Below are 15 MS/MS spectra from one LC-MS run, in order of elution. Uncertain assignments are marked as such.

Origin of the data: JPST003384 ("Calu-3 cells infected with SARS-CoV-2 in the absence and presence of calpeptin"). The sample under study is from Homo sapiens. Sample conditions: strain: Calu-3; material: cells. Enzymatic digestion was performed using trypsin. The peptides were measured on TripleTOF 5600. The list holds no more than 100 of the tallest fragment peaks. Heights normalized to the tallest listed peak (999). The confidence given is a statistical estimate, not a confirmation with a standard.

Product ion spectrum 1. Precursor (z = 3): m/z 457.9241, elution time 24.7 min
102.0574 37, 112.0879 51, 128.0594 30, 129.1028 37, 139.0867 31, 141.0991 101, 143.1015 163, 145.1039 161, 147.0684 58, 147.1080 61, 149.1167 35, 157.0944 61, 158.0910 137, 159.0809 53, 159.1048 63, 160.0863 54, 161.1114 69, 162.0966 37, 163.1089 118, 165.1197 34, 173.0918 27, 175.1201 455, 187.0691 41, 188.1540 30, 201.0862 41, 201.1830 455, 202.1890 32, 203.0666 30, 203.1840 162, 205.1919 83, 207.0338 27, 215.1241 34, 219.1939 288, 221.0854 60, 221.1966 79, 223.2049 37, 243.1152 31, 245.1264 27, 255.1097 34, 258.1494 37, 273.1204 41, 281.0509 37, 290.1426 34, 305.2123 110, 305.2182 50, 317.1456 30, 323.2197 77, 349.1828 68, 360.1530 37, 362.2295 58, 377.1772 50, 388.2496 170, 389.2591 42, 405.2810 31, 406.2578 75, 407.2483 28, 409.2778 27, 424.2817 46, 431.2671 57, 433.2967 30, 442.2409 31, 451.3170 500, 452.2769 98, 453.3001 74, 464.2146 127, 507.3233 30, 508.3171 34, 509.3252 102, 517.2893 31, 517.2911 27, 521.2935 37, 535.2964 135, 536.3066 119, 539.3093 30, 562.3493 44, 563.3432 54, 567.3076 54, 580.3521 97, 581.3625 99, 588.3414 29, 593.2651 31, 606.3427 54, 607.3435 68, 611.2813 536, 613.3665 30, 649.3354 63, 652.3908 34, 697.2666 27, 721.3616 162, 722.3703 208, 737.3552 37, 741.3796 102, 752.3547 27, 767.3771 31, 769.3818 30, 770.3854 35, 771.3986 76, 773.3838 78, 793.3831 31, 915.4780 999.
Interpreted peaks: {"y_1": 451.32, "y_2": 580.35, "b_1": 406.26, "b_2": 535.30, "b_3": 606.34, "b_4": 721.36, "y_2-18": 562.35, "y_2-17": 563.34, "b_2-18": 517.29, "tag ion": 305.21}
Suggested sequence: [iTRAQ8plex]-TEADAEK[iTRAQ8plex] (good, 90%)
Bond coverage: 6 of 6
Precursor neutral mass: 1370.750 Da

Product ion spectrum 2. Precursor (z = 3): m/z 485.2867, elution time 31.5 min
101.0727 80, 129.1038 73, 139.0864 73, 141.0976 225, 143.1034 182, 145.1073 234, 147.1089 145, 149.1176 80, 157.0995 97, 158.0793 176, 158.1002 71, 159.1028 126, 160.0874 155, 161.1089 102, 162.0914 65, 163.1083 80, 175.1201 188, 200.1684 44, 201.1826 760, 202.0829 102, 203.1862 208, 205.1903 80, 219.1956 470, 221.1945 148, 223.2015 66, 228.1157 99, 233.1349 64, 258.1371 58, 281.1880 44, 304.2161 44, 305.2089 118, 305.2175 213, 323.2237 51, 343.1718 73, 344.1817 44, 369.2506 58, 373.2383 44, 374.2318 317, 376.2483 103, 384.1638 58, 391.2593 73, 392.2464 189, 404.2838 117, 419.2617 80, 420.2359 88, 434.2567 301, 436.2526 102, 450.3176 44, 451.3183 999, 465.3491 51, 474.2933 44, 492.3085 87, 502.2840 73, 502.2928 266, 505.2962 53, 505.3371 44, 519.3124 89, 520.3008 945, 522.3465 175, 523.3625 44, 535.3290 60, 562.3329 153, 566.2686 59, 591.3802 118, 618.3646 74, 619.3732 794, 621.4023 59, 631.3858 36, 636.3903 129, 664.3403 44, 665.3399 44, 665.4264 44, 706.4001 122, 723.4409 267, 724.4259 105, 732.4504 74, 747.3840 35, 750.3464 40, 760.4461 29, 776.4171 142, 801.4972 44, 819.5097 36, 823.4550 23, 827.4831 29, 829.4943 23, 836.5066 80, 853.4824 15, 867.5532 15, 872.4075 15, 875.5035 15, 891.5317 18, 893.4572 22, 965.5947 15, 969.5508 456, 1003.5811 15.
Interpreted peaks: nothing assigned
Suggested sequence: no confident match
Precursor neutral mass: 1452.838 Da

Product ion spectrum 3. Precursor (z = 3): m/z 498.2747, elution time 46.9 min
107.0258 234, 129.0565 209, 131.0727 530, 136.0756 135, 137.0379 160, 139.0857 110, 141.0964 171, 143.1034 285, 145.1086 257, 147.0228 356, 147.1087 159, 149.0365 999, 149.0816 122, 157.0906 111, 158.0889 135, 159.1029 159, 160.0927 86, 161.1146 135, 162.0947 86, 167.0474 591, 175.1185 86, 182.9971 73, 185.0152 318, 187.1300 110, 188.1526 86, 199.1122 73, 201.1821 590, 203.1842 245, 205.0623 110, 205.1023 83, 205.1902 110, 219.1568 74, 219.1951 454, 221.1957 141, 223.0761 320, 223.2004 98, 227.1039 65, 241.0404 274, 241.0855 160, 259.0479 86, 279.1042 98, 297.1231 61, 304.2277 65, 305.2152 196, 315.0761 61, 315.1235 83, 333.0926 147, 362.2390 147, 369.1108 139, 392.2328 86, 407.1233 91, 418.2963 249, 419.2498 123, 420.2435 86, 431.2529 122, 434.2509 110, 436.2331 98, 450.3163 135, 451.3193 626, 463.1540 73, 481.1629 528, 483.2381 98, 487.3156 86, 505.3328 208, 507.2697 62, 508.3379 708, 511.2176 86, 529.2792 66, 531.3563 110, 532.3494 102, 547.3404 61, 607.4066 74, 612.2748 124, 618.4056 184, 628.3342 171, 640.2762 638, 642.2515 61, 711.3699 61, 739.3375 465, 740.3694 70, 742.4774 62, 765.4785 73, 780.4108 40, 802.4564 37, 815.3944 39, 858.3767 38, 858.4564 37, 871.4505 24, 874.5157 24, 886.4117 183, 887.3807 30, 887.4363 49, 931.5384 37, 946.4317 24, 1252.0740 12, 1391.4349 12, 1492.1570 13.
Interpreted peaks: {"y_1": 451.32, "y_2": 508.34, "y_3": 607.41, "b_1": 362.24, "b_3": 640.28, "b_4": 739.34, "b_5": 886.41, "a_2": 483.24, "a_3": 612.27, "tag ion": 305.22}
Suggested sequence: [iTRAQ8plex]-GC[Methylthio]EVFVGK[iTRAQ8plex] (firm, 99%)
Bond coverage: 6 of 7
Precursor neutral mass: 1491.802 Da

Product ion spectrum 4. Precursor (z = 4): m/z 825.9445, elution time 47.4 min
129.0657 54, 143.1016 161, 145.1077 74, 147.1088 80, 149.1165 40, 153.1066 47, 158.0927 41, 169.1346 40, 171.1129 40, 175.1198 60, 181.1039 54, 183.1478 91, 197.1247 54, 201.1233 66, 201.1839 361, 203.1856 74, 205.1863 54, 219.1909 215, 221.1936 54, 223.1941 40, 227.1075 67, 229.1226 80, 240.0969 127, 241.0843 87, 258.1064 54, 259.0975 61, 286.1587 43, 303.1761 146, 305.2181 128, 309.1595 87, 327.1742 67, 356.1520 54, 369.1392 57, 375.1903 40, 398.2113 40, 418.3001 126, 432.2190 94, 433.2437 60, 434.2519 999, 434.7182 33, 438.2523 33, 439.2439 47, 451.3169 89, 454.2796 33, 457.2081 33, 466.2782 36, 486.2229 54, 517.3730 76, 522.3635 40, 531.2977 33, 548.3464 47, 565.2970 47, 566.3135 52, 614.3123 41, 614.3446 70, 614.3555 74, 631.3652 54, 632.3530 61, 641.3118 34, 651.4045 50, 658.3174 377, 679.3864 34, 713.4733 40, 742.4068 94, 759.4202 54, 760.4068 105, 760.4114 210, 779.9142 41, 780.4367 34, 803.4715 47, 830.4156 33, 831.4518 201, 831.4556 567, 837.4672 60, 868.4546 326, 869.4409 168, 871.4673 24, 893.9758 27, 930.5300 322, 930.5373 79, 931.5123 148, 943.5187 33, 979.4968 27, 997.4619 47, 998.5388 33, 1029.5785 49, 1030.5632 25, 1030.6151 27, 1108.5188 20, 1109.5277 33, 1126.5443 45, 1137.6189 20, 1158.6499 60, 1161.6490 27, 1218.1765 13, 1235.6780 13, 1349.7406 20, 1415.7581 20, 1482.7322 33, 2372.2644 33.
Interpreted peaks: {"y_1": 175.12, "y_2": 303.18, "y_3": 432.22, "y_5": 658.32, "y_7": 868.45, "y_9": 1126.54, "y_10^2": 779.91, "y_12^2": 893.98, "y_13^2": 943.52, "b_1": 434.25, "b_2": 531.30, "b_3": 632.35, "b_4": 760.41, "b_5": 831.45, "b_6": 930.53, "b_7": 1029.58, "b_8": 1158.65, "b_10": 1415.76, "y_1-17": 158.09, "y_8-18": 979.50, "y_9-18": 1108.52, "y_9-17": 1109.53, "y_14-18^2": 998.54, "b_3-18": 614.34, "b_4-18": 742.41}
Suggested sequence: [iTRAQ8plex]-EPTQAVVEEQVLDK[iTRAQ8plex]EEPLPEEQR (firm, 99%)
Bond coverage: 17 of 22
Precursor neutral mass: 3299.749 Da

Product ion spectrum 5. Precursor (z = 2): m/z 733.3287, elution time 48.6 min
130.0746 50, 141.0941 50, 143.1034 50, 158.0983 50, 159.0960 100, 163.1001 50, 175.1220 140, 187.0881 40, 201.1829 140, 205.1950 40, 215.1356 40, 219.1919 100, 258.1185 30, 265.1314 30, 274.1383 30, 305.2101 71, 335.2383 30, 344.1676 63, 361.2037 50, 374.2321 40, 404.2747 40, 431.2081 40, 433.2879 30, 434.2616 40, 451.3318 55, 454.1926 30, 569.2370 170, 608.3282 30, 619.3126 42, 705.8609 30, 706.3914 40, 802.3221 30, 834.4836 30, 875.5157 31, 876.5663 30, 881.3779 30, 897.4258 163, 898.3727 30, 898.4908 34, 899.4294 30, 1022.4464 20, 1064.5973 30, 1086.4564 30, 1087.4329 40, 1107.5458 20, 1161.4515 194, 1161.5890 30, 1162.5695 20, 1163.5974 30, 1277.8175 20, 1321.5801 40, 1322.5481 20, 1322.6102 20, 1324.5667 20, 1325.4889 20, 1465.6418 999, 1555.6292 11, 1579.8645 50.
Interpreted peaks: {"y_1": 175.12, "y_2": 361.20, "y_7": 897.43, "b_2": 569.24, "y_2-17": 344.17, "y_3-17": 431.21, "b_7-18": 1087.43, "precursor": 1465.64, "tag ion": 305.21}
Suggested sequence: [iTRAQ8plex]-C[Methylthio]DNFTSSWR (good, 90%)
Bond coverage: 3 of 8
Precursor neutral mass: 1464.643 Da

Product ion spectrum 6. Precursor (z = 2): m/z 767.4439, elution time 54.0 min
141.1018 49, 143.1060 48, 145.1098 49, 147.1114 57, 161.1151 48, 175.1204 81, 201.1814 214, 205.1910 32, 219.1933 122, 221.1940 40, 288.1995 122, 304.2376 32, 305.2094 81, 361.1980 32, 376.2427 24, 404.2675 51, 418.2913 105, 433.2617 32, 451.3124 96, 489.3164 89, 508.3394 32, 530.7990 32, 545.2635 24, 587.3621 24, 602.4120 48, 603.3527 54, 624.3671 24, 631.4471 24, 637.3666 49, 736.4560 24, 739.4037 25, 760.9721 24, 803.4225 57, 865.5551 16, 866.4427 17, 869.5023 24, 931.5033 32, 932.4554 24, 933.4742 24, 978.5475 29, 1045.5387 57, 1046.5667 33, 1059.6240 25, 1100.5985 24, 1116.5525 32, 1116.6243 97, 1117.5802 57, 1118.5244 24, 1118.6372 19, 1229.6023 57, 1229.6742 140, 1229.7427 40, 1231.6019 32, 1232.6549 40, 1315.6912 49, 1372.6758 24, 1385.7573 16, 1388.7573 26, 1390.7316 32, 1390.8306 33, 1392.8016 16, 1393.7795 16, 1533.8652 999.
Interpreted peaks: {"y_1": 175.12, "y_2": 288.20, "y_7": 803.42, "y_8": 932.46, "y_9": 1045.54, "b_1": 418.29, "b_3": 602.41, "precursor": 1533.87, "tag ion": 305.21}
Suggested sequence: [iTRAQ8plex]-LALEAEVSELR (good, 90%)
Bond coverage: 6 of 10
Precursor neutral mass: 1532.873 Da

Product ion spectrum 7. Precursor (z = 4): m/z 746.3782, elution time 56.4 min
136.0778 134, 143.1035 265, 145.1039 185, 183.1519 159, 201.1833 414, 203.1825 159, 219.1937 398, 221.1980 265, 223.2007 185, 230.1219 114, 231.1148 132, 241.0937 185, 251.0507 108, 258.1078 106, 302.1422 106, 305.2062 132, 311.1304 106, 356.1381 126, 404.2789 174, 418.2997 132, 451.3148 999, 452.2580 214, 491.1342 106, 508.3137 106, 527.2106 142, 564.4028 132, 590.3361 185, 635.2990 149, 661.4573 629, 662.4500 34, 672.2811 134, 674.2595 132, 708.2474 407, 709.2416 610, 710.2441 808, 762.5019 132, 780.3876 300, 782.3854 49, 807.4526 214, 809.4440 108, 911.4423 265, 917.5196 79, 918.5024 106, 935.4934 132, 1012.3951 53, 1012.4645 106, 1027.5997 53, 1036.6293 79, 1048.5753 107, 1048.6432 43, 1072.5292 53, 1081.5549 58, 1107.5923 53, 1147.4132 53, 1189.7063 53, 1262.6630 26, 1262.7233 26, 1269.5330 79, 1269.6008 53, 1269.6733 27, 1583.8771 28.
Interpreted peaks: {"y_1": 451.31, "y_2": 564.40, "y_3": 661.46, "y_4": 762.50, "b_4": 780.39, "b_5": 911.44, "b_6": 1012.46, "b_8": 1269.60}
Suggested sequence: [iTRAQ8plex]-M[Oxidation]QEAMTQEVSDVFSDTTTPIK[iTRAQ8plex] (good, 90%)
Bond coverage: 8 of 20
Precursor neutral mass: 2981.484 Da

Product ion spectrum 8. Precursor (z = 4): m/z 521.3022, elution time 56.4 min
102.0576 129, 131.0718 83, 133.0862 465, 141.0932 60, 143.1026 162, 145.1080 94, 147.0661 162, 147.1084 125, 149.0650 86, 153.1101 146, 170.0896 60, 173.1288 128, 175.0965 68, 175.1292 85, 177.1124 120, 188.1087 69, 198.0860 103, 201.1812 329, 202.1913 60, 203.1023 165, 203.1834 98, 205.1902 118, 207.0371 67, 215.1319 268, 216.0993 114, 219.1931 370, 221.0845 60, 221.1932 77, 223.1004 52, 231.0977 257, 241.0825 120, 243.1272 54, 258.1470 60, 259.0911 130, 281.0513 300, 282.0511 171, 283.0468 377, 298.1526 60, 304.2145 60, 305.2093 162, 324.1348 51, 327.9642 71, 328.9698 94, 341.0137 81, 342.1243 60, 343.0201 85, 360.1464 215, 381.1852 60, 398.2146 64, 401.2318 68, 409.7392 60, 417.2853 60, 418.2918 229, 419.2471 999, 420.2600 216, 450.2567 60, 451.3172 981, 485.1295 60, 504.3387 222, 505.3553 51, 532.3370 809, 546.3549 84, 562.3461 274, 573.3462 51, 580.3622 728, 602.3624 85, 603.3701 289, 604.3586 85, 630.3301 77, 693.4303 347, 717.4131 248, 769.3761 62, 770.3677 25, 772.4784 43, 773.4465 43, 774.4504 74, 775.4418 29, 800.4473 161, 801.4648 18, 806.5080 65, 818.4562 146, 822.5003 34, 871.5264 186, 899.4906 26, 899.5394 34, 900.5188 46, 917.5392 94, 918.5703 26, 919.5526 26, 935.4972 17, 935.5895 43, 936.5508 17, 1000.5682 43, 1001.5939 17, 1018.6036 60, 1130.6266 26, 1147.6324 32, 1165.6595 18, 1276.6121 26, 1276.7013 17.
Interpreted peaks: {"y_1": 451.32, "y_2": 580.36, "y_5": 935.59, "y_7": 1165.66, "b_2": 532.34, "b_3": 603.37, "b_4": 717.41, "b_5": 818.46, "b_6": 917.54, "b_7": 1018.60, "b_8": 1147.63, "y_2-18": 562.35, "b_5-18": 800.45, "b_6-18": 899.54, "b_6-17": 900.52, "b_7-18": 1000.57, "a_2": 504.34, "tag ion": 305.21}
Suggested sequence: [iTRAQ8plex]-NLANTVTEEILEK[iTRAQ8plex] (firm, 99%)
Bond coverage: 9 of 12
Precursor neutral mass: 2081.180 Da

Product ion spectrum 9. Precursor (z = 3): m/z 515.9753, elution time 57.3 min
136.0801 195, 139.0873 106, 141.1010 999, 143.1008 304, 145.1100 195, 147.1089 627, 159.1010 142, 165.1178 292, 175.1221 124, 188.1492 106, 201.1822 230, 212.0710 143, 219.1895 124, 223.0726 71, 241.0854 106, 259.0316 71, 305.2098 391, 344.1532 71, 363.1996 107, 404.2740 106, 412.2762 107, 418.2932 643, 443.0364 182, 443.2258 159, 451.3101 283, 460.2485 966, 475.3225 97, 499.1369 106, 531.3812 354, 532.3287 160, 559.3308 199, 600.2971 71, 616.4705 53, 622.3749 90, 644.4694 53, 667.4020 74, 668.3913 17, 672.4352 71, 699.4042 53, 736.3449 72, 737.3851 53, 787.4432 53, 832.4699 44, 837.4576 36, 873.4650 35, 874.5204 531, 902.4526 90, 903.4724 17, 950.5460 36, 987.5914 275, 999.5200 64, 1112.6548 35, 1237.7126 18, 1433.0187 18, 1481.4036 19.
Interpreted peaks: {"y_1": 175.12, "y_3": 363.20, "y_4": 460.25, "y_5": 559.33, "y_7": 787.44, "y_8": 902.45, "b_1": 418.29, "b_2": 531.38, "b_3": 644.47, "b_5": 874.52, "b_6": 987.59, "y_4-17": 443.23, "a_3": 616.47}
Suggested sequence: [iTRAQ8plex]-LLLDDLVPTSR (firm, 99%)
Bond coverage: 9 of 10
Precursor neutral mass: 1544.904 Da

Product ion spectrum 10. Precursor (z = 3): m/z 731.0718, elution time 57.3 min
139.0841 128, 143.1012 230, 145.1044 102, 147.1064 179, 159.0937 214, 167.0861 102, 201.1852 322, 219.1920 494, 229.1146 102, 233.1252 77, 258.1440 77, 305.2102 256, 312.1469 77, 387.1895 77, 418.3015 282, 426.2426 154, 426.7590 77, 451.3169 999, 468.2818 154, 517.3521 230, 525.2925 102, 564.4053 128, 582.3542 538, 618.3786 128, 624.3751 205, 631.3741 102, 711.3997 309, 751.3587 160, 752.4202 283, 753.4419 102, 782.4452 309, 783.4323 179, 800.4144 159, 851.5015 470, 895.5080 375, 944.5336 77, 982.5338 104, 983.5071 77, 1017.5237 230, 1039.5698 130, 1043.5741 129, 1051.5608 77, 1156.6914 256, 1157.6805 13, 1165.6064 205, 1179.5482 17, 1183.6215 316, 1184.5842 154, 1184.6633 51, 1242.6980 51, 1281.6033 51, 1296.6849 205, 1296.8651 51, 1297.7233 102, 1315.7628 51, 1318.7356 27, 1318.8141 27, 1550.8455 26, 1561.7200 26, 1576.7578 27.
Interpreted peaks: {"y_1": 451.32, "y_2": 582.35, "y_3": 711.40, "y_4": 782.45, "y_5": 895.51, "b_1": 468.28, "b_2": 525.29, "b_3": 624.38, "b_4": 752.42, "b_5": 851.50, "b_6": 982.53, "b_7": 1039.57, "b_9": 1183.62, "b_10": 1296.68, "y_12-17": 1550.85, "b_9-18": 1165.61, "int SGL": 258.14, "tag ion": 305.21}
Suggested sequence: [iTRAQ8plex]-YGVQVMGSGLLAEMK[iTRAQ8plex] (firm, 99%)
Bond coverage: 13 of 14
Precursor neutral mass: 2190.194 Da

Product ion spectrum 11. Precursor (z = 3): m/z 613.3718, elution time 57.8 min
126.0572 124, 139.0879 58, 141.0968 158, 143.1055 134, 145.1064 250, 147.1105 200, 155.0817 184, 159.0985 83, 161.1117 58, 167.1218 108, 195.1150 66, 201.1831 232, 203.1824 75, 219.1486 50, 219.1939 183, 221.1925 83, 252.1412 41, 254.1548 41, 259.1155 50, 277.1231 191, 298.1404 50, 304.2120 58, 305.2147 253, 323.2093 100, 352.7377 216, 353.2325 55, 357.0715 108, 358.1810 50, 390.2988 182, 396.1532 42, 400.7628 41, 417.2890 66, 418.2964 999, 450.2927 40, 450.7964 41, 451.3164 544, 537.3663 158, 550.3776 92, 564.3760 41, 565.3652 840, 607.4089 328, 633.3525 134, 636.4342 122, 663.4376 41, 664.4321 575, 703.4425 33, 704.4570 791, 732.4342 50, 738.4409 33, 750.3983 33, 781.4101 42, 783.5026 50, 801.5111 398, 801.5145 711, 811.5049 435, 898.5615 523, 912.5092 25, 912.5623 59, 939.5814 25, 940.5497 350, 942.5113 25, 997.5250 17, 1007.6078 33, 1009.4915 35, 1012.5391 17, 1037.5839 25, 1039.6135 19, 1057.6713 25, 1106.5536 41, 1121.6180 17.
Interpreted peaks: {"y_1": 451.32, "y_2": 550.38, "y_3": 607.41, "y_3^2": 304.21, "y_4": 704.46, "y_4^2": 352.74, "y_5": 801.51, "y_6": 898.56, "b_1": 418.30, "b_2": 565.37, "b_3": 664.43, "b_4": 811.50, "b_5": 940.55, "b_6": 1037.58, "a_1": 390.30, "a_2": 537.37, "a_3": 636.43, "a_4": 783.50, "int PG": 155.08, "tag ion": 305.21}
Suggested sequence: [iTRAQ8plex]-IFVFEPPPGVK[iTRAQ8plex] (firm, 99%)
Bond coverage: 10 of 10
Precursor neutral mass: 1837.094 Da

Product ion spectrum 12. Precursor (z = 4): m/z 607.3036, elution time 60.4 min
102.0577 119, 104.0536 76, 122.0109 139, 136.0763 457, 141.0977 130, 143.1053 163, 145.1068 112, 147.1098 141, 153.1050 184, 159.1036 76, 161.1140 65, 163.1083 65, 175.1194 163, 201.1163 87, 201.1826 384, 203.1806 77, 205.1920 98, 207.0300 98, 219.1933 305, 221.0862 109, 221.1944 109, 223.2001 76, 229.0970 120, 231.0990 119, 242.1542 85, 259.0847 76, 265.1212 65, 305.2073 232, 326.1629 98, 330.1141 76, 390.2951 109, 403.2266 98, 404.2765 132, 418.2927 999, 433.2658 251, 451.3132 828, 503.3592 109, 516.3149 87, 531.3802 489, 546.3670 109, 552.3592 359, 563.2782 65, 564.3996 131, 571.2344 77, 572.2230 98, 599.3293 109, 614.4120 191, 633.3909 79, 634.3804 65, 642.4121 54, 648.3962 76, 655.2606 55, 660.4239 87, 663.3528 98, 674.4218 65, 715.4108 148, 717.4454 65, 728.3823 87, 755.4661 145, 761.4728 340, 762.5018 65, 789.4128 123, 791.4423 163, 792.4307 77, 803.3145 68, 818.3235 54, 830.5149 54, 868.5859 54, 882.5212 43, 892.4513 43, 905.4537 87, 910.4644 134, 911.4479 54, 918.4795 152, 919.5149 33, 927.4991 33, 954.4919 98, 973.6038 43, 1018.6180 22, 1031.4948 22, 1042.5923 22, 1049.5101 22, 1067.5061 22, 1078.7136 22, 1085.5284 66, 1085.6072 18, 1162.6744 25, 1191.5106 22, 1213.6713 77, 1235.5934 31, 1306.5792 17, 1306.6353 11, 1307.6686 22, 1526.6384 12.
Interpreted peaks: {"y_1": 451.31, "y_2": 552.36, "y_3": 715.41, "b_1": 418.29, "b_2": 531.38, "b_4": 761.47, "b_5": 910.46, "b_8": 1235.59, "y_5-18": 927.50, "b_3-18": 614.41, "b_5-18": 892.45, "a_1": 390.30, "immonium M": 104.05, "immonium Y": 136.08, "tag ion": 305.21}
Suggested sequence: [iTRAQ8plex]-LLTEC[Methylthio]PPMMDTEYTK[iTRAQ8plex] (firm, 99%)
Bond coverage: 8 of 14
Precursor neutral mass: 2425.185 Da

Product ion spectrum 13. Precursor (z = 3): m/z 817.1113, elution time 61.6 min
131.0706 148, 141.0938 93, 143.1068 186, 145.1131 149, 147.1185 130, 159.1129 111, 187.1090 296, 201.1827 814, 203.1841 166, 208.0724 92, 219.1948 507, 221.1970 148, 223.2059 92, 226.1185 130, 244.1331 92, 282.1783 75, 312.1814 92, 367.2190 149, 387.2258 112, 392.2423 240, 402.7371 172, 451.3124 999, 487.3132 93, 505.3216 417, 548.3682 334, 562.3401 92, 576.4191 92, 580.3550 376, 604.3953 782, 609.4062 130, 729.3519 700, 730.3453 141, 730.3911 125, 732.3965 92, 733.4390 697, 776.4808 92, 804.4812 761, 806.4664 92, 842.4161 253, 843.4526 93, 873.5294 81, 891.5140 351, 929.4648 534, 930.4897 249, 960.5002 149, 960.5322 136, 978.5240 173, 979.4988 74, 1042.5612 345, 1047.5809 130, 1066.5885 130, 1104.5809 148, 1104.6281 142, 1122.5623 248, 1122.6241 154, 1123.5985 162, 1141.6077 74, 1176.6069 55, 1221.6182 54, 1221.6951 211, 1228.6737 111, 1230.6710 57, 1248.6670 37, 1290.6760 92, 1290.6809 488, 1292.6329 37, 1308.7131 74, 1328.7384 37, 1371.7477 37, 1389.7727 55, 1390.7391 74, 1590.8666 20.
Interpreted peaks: {"y_1": 451.31, "y_2": 580.36, "y_3": 729.35, "y_5": 929.46, "y_6": 1042.56, "y_7": 1141.61, "y_8": 1228.67, "b_1": 392.24, "b_2": 505.32, "b_3": 604.40, "b_4": 733.44, "b_5": 804.48, "b_6": 891.51, "b_7": 978.52, "b_11": 1308.71, "y_2-18": 562.34, "y_7-18": 1123.60, "b_2-18": 487.31, "b_7-18": 960.53, "b_8-18": 1047.58, "b_9-18": 1104.58, "b_11-18": 1290.68, "b_12-18": 1389.77, "a_5": 776.48}
Suggested sequence: [iTRAQ8plex]-SLVEASSSGVSVLSLC[Methylthio]EK[iTRAQ8plex] (firm, 99%)
Bond coverage: 14 of 17
Precursor neutral mass: 2448.312 Da

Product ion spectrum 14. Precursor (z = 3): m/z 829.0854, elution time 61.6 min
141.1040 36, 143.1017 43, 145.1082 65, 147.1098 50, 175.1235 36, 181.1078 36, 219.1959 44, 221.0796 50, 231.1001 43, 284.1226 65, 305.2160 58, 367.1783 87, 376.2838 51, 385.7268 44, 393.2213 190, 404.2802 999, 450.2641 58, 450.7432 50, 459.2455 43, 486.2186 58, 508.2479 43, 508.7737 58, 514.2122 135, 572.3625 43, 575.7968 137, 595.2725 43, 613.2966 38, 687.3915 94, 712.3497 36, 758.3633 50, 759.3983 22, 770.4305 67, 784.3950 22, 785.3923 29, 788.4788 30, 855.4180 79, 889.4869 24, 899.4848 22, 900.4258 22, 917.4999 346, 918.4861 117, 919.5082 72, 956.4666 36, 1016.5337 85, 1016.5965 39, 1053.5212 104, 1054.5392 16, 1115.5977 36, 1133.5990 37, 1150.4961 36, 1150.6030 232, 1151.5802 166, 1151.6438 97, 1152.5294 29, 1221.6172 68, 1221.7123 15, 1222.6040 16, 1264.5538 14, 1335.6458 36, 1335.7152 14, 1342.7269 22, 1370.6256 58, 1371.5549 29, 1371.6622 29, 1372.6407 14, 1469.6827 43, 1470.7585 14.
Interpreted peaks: {"y_3": 393.22, "y_4": 508.25, "y_6": 784.40, "y_7": 855.42, "y_8": 956.47, "y_9": 1053.52, "y_10": 1150.60, "y_10^2": 575.80, "y_11": 1221.62, "y_12": 1370.63, "y_13": 1469.68, "b_1": 404.28, "b_3": 572.36, "b_4": 687.39, "b_6": 917.50, "b_7": 1016.53, "b_8": 1115.60, "b_10": 1335.65, "b_5-18": 770.43, "b_6-18": 899.48, "a_1": 376.28, "a_6": 889.49, "int PAD": 284.12, "int PADTE": 514.21}
Suggested sequence: [iTRAQ8plex]-VPADTEVVC[Methylthio]APPTAYIDFAR (firm, 99%)
Bond coverage: 14 of 19
Precursor neutral mass: 2484.234 Da

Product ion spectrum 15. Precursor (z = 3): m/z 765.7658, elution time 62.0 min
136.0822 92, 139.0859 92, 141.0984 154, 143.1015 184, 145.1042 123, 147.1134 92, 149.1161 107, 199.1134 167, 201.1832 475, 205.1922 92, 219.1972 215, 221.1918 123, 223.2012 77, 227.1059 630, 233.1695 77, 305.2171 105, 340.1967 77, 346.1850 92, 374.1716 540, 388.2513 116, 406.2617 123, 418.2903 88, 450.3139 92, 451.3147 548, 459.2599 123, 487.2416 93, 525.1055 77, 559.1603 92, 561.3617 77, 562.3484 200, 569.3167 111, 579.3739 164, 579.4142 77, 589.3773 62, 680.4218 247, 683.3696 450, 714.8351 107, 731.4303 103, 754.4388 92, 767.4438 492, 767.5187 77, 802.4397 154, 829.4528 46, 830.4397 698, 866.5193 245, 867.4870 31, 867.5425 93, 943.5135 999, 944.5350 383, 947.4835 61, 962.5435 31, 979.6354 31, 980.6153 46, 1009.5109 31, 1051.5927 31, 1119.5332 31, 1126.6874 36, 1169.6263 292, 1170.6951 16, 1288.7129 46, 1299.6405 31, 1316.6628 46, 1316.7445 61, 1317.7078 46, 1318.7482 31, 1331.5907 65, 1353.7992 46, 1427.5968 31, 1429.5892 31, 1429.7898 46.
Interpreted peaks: {"y_1": 451.31, "y_2": 579.37, "y_3": 680.42, "y_4": 767.44, "y_5": 866.52, "y_7": 1126.69, "b_1": 406.26, "b_2": 569.32, "b_3": 683.37, "b_4": 830.44, "b_5": 943.51, "b_7": 1169.63, "b_8": 1316.66, "b_9": 1429.79, "y_2-18": 561.36, "y_2-17": 562.35, "b_8-17": 1299.64, "a_4": 802.44, "int PEF": 374.17}
Suggested sequence: [iTRAQ8plex]-TYNFLPEFLVSTQK[iTRAQ8plex] (firm, 99%)
Bond coverage: 12 of 13
Precursor neutral mass: 2294.276 Da